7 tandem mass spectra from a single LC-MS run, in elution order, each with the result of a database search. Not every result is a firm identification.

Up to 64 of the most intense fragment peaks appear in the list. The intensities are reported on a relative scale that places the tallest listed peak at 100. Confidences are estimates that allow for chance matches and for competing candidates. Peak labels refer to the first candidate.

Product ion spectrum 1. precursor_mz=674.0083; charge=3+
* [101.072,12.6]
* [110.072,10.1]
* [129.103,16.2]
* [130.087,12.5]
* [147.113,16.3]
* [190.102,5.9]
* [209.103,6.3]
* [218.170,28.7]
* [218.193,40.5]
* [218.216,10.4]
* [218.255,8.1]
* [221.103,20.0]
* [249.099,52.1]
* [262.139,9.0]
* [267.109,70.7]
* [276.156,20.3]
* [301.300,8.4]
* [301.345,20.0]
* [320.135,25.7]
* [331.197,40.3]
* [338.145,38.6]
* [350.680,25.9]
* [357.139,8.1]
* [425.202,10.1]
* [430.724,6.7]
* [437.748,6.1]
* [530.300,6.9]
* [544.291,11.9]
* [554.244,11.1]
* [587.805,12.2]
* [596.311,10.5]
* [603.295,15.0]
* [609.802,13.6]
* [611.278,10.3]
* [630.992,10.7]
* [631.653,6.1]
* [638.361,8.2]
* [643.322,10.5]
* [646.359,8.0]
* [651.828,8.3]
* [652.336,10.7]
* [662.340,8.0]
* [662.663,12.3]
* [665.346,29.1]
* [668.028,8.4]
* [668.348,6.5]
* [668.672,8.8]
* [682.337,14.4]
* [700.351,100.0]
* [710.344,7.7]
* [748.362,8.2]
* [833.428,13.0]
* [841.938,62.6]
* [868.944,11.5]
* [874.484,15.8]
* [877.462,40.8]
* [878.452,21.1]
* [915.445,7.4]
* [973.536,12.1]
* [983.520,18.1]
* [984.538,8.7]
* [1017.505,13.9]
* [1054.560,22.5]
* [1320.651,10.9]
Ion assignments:
immonium Q	101.07
immonium H	110.07
y1-H2O	129.10
y1-NH3	130.09
y1	147.11
internal HA	209.10
b2-H2O	249.10
b2	267.11
y2	276.16
b3-H2O	320.14
b3	338.15
y6(2+)	350.68
internal PPTE	425.20
b8-H2O(2+)	430.72
b10-H2O(2+)	544.29
internal PPTEE	554.24
b11-H2O(2+)	587.81
y5	603.30
y17(3+)	630.99
b12-H2O(2+)	651.83
y6-H2O	682.34
y6	700.35
y15-NH3(2+)	833.43
y15(2+)	841.94
y16-NH3(2+)	868.94
y16(2+)	877.46
b8	878.45
y8	915.45
b9-H2O	973.54
b12	1320.65
Assignment: EHAPIRSSLNSQPPTEEK
Confidence in the match: 90%
PTMs: none | Elemental formula: C85H138N26O31 | Precursor error: +0.5 ppm | Bond coverage: 9 of 17 | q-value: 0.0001 | Species: Mus musculus | Observed mass: 2019.003 Da | Order not fixed by the main ion series: P4-S8, L9-N10, S11-Q12, P14-E16

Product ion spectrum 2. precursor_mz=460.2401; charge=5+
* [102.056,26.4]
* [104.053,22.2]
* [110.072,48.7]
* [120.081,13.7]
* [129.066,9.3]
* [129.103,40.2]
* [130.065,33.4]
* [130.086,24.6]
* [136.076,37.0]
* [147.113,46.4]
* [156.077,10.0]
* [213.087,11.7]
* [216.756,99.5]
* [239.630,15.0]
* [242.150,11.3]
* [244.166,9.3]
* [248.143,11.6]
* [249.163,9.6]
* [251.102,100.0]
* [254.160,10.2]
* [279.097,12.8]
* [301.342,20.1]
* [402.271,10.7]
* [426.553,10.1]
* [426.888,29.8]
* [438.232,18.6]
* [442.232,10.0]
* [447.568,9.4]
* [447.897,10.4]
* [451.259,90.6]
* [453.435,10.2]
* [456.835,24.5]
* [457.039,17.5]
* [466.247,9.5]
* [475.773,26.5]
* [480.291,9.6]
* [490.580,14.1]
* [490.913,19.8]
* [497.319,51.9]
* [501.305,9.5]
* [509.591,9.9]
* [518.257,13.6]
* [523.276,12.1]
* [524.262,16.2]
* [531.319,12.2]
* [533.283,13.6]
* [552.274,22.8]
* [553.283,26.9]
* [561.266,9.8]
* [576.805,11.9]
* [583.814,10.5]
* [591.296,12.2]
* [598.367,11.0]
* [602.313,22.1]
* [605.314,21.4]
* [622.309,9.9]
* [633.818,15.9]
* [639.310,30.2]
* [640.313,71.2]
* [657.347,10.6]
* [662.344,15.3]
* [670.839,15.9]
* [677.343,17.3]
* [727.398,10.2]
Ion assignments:
immonium E	102.06
immonium M	104.05
immonium H	110.07
immonium F	120.08
y1-H2O	129.10
y1-NH3	130.09
y1	147.11
y2	244.17
y4(2+)	249.16
b10(3+)	447.57
precursor-NH3(5+)	456.84
precursor-NH3(5+) iso1	457.04
y4-NH3	480.29
b11(3+)	490.58
b11(3+) iso1	490.91
y4	497.32
b4	523.28
b12(3+)	524.26
y5	598.37
b9(2+)	602.31
b5-NH3	605.31
b10(2+)	670.84
Assignment: QRTHVMRFFHETETPRPK
Confidence in the match: 99%
PTMs: none | Elemental formula: C101H157N33O27S | Precursor error: -0.3 ppm | Bond coverage: 9 of 17 | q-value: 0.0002 | Species: Mus musculus | Observed mass: 2296.164 Da | Order not fixed by the main ion series: Q1-H4, V5-F9, P15-R16

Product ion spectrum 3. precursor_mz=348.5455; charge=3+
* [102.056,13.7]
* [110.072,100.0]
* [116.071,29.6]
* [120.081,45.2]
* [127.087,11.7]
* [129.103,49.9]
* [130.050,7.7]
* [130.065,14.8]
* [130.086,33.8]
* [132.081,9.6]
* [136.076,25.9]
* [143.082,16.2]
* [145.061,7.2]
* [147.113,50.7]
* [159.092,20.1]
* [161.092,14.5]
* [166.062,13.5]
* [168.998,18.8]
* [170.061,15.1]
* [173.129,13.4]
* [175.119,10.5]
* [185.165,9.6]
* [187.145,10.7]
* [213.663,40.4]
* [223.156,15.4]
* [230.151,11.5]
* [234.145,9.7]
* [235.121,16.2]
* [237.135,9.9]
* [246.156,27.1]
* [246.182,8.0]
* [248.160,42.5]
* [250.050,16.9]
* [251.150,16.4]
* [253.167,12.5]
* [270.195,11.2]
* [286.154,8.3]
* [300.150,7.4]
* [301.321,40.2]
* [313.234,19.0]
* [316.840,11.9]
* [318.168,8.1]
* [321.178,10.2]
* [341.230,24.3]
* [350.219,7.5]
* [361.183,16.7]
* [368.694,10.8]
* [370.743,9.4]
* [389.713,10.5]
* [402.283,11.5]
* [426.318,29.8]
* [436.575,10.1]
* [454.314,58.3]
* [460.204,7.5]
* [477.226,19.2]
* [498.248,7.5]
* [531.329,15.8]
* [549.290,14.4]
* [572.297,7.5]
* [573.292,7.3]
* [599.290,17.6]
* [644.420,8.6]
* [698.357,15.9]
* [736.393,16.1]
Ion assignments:
y2-NH3(2+)	116.07
b2-NH3(2+)	127.09
y1-H2O	129.10
y1-NH3	130.09
y1	147.11
y2-H2O	230.15
y2	248.16
b2-NH3	253.17
b2	270.20
a3	313.23
b3	341.23
a4	426.32
b4	454.31
y4-NH3	460.20
y4	477.23
y5-NH3	573.29
Assignment: IRAILNDTK
Confidence in the match: 99%
PTMs: none | Elemental formula: C45H82N14O14 | Precursor error: +1.1 ppm | Bond coverage: 6 of 8 | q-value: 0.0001 | Species: Mus musculus | Observed mass: 1042.615 Da | Order not fixed by the main ion series: I1-R2, N6-D7

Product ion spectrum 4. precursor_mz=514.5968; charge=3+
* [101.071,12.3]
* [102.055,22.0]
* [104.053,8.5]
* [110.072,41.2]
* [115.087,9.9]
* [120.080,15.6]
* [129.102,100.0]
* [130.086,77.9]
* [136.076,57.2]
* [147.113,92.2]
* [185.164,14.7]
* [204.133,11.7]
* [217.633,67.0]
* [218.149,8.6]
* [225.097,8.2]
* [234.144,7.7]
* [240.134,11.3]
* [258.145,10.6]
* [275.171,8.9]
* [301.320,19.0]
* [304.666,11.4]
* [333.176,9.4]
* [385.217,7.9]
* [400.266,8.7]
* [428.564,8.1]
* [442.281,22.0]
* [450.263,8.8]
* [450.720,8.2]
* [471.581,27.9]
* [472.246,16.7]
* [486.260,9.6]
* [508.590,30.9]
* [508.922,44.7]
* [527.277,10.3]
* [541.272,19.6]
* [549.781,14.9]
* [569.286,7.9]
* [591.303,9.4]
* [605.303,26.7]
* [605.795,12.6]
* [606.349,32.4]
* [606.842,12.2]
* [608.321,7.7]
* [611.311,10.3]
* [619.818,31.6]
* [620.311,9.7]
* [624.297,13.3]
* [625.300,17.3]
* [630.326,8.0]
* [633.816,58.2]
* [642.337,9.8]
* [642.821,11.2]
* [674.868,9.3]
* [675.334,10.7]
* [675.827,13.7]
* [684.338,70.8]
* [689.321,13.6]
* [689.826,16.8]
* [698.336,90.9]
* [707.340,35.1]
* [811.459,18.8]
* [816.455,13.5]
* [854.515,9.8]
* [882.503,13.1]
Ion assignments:
immonium Q	101.07
a1	102.06
immonium F	120.08
y1-H2O	129.10
y1-NH3	130.09
immonium Y	136.08
y1	147.11
y2-H2O	258.15
y3	333.18
y10(3+)	428.56
y11(3+)	471.58
precursor-H2O(3+)	508.59
precursor-NH3(3+)	508.92
b8(2+)	541.27
b9(2+)	605.30
y5	624.30
b10-NH3(2+)	625.30
b10(2+)	633.82
y10(2+)	642.34
b11-H2O(2+)	689.32
b11-NH3(2+)	689.83
b11(2+)	698.34
Assignment: EERLRSFYQGEK
Confidence in the match: 98%
PTMs: none | Elemental formula: C67H104N20O22 | Precursor error: +3.3 ppm | Bond coverage: 7 of 11 | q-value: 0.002 | Species: Mus musculus | Observed mass: 1540.769 Da | Order not fixed by the main ion series: R3-F7

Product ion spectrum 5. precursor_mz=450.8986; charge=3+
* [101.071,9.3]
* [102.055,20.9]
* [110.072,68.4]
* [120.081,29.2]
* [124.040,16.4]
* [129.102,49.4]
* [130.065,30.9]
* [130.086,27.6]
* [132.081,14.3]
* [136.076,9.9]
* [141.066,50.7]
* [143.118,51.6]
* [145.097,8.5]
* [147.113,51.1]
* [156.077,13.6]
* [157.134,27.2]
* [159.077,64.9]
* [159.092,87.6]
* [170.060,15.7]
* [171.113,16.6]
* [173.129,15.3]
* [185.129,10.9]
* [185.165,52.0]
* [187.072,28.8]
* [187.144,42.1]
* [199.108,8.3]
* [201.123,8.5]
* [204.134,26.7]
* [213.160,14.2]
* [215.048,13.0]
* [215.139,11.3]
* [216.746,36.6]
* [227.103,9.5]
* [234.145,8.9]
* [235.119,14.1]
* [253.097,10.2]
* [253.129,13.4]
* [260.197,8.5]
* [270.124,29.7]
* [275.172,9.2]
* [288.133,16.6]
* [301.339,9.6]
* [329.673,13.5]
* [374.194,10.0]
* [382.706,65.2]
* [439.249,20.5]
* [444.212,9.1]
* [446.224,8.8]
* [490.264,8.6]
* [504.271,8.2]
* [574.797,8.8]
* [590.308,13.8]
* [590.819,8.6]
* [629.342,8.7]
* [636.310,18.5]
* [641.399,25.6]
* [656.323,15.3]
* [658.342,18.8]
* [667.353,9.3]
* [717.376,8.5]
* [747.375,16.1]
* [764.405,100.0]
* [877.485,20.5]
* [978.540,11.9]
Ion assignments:
immonium E	102.06
y1-H2O	129.10
y1-NH3	130.09
immonium Y	136.08
y1	147.11
a2	159.08
immonium W	159.09
b2	187.07
y6-NH3(2+)	374.19
y6(2+)	382.71
y7(2+)	439.25
y5	667.35
y6-NH3	747.38
y6	764.41
y7	877.49
y8	978.54
Assignment: GEWTLPSRYNK
Confidence in the match: 99%
PTMs: none | Elemental formula: C61H91N17O18 | Precursor error: +0.9 ppm | Bond coverage: 6 of 10 | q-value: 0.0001 | Species: Mus musculus | Observed mass: 1349.674 Da | Order not fixed by the main ion series: G1-E2, S7-N10

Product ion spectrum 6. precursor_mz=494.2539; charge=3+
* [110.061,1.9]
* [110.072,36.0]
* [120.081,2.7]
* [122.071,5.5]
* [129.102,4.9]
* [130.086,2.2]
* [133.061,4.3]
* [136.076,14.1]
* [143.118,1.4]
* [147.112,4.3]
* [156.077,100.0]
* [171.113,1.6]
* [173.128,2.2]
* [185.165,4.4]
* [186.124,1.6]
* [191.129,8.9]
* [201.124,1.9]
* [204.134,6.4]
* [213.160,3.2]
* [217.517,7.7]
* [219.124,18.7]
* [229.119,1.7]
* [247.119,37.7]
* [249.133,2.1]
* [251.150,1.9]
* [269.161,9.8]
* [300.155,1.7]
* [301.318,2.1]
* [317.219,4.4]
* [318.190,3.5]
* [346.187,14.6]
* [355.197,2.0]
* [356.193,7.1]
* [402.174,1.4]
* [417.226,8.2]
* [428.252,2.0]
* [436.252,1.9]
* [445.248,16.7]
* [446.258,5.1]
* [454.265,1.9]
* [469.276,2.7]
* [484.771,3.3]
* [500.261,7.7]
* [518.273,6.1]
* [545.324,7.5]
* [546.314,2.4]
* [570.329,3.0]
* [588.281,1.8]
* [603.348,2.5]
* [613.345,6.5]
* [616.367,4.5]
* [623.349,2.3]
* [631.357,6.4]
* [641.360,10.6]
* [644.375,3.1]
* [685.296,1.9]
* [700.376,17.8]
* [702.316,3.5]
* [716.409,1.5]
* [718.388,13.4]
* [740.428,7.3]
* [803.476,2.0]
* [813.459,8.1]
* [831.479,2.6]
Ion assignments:
y1-H2O	129.10
y1-NH3	130.09
immonium Y	136.08
y1	147.11
y2-H2O	186.12
y2	204.13
y3	317.22
y4-H2O	428.25
y4	446.26
y5	545.32
b5	588.28
y6	616.37
b6-NH3	685.30
b6	702.32
Assignment: KIENCNYAVELGK
Confidence in the match: 45%
Alternative assignments: KLENCNYAVELGK (45%)
Observed mass: 1479.740 Da

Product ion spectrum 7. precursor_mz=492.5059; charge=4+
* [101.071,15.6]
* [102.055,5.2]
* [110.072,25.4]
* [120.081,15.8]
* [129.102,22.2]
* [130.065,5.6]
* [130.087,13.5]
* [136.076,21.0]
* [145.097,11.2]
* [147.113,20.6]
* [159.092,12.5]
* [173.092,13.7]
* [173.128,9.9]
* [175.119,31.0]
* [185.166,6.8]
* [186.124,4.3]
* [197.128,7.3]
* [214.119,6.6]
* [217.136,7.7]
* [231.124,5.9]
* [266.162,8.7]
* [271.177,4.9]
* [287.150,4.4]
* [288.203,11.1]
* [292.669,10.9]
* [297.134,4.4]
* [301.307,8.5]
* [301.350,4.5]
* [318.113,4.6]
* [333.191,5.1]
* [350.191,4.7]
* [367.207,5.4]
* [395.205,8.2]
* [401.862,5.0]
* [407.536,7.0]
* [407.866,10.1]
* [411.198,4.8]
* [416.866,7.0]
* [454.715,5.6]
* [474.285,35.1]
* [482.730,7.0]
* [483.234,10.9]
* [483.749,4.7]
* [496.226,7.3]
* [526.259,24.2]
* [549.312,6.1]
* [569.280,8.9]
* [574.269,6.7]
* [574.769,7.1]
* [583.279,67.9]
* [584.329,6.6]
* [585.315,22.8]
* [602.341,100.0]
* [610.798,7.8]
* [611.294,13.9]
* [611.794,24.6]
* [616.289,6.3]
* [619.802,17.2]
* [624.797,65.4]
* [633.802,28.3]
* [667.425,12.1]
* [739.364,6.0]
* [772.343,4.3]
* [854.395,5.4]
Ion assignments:
immonium Q	101.07
immonium H	110.07
immonium F	120.08
immonium W	159.09
y1	175.12
y2-NH3	271.18
y2	288.20
a4	367.21
b4	395.21
y3	474.29
b9(2+)	526.26
b10-H2O(2+)	574.27
b10-NH3(2+)	574.77
b10(2+)	583.28
y4-H2O	584.33
y4-NH3	585.32
y4	602.34
b11-H2O(2+)	624.80
b11(2+)	633.80
Assignment: SGLHFRHTDNTVQWLR
Confidence in the match: 99%
PTMs: none | Elemental formula: C87H131N29O24 | Precursor error: +1.2 ppm | Bond coverage: 8 of 15 | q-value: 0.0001 | Species: Mus musculus | Observed mass: 1965.994 Da | Order not fixed by the main ion series: S1-H4, F5-D9

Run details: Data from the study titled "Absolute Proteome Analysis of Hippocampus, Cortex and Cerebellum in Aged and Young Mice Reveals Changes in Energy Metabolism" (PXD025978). The material is from Mus musculus. Experimental condition: strain: C57BL/10J; extract: SDS lysate, MED FASP LysC and trypsin digest. Protein cleavage by trypsin. Acquired on Q Exactive HF with HCD.